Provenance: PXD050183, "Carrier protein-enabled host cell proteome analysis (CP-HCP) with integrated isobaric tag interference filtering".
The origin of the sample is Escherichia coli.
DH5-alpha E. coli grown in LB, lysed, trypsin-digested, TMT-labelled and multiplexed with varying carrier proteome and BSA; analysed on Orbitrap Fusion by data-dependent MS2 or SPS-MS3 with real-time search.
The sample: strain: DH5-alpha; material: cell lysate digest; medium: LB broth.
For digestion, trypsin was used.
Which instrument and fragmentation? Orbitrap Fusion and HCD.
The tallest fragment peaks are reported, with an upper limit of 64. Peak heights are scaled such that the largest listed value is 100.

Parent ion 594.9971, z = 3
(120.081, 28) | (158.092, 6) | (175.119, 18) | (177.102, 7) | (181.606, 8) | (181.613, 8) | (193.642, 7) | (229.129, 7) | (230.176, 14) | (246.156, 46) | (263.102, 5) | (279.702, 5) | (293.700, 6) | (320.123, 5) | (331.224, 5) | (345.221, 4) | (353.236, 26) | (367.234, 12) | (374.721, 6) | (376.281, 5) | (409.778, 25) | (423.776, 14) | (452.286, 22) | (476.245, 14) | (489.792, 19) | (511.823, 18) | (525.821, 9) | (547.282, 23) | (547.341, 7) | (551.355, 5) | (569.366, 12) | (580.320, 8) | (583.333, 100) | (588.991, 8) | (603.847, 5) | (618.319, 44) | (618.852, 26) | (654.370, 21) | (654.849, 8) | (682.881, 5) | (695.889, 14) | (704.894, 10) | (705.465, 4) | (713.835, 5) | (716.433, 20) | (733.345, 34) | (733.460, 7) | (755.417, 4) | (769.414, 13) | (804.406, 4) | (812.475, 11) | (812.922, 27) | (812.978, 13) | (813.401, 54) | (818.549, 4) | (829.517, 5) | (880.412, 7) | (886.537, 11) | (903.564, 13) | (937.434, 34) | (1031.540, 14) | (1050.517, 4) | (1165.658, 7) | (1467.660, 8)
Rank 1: [+229.1629]-RVTFLGFDAATEAR
Probability: 0.99
Alternatives: none found
Mods: a TMT 6/10/11-plex tag on the N-terminus
Elemental formula: C77[13C]4H128N21[15N]O23
Precursor error: +3.8 ppm
Share of listed intensity explained: 65%
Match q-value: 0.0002
From protein: UPF0304 protein YfbU (yfbU, Q8XCV1)
Position in protein: 89-102
Measured neutral mass: 1781.969 Da
Order not shown by the fragments: V2-T3
Ion assignments: immonium F 120.081, y1-NH3 158.092, y1 175.119, b1++ 193.642, y2-NH3 229.129, y2 246.156, internal FD 263.102, b3++ 293.700, internal GFD 320.123, b4++ 367.234, b5++ 423.776, b6++ 452.286, y4 476.245, b7++ 525.821, y5 547.282, b3-NH3 569.366, b8++ 583.333, p-H2O+++ 588.991, y6 618.319, b9++ 618.852, b10++ 654.370, b11-H2O++ 695.889, b11++ 704.894, a4 705.465, b4-NH3 716.433, y7 733.345, b4 733.460, b12++ 769.414, b5-NH3 829.517, y8 880.412, b6-NH3 886.537, b6 903.564, y9 937.434, y10 1050.517, b8 1165.658